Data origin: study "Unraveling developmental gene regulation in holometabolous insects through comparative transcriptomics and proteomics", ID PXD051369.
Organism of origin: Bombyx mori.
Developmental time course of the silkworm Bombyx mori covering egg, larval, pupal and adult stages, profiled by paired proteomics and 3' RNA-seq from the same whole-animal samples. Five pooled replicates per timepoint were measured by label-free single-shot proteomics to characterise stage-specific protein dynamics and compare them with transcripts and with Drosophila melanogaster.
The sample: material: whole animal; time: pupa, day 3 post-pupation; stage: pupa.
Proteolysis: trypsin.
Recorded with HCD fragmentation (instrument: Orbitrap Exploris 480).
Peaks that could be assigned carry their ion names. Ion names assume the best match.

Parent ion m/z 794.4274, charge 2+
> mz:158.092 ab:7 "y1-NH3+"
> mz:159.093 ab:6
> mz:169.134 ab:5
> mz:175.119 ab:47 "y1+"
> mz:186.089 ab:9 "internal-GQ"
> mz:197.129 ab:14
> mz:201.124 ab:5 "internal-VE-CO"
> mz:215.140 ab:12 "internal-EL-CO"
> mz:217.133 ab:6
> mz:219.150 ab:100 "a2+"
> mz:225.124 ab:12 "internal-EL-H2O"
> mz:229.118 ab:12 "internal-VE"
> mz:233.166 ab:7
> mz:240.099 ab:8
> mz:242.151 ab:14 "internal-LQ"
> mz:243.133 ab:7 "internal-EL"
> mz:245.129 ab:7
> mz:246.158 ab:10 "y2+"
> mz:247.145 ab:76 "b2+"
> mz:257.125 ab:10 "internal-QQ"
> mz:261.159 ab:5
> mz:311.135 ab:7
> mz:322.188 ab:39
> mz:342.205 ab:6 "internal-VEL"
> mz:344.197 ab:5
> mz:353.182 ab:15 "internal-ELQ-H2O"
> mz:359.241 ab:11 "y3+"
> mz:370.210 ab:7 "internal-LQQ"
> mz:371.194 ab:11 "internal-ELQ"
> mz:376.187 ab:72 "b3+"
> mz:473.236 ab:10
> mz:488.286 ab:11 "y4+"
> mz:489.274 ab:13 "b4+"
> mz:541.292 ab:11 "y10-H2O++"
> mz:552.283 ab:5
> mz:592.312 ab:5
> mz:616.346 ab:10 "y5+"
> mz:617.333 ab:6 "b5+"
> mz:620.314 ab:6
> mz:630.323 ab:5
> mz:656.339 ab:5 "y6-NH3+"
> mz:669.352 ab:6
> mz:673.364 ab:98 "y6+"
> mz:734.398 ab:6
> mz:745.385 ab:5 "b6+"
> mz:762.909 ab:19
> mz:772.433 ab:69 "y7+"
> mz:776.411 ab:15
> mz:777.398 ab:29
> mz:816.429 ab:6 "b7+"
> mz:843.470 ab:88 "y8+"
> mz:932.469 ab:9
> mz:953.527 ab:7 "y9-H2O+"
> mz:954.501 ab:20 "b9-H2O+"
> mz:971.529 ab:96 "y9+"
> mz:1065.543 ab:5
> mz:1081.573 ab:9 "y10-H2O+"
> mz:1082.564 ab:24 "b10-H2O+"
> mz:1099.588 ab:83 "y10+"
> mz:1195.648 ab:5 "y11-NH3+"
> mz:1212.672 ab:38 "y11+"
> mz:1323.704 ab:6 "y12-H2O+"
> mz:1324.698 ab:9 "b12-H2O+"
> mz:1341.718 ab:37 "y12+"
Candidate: FVELQQAVGQELAR
Assignment confidence: firm
Close rivals: nothing close
Monoisotopic mass: 1586.8417 Da
Error: -0.9 ppm
Matched intensity: 83%
Bonds covered: 12 of 13
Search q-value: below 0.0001
Source protein: Protein phosphatase PP2A regulatory subunit A (101741848, A0A8R2AK35)
Protein positions: 269-282